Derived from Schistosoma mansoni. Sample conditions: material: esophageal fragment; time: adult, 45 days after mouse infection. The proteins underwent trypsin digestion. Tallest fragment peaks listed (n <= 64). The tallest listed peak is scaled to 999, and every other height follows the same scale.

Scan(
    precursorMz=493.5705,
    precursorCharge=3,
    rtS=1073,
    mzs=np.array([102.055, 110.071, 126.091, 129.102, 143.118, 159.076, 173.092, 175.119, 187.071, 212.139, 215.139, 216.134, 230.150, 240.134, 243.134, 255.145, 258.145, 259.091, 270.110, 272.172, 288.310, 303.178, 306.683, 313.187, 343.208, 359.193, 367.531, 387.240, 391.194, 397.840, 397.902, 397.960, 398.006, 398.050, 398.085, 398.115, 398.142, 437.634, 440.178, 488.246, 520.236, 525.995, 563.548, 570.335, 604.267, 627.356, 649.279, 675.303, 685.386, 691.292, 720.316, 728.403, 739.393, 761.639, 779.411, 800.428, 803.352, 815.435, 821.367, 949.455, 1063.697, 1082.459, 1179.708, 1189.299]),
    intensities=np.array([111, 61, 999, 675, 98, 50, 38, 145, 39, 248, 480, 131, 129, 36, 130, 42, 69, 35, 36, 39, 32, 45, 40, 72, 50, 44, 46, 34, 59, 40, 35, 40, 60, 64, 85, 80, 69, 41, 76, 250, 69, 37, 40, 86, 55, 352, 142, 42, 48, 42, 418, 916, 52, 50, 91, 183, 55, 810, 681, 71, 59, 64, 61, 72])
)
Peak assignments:
175.119 y1 +R
391.194 y3 +SE
520.236 y4 +E
649.279 y5 +E
720.316 y6 +A
821.367 y7 +T
949.455 y8 +K
243.134 b2 +LE
803.352 y7-H2O
215.139 a2
102.055 immonium E
Sequences that fit:
* LEEASKTAEESER [secure]
PTMs: none
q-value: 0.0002
Observed mass: 1477.690 Da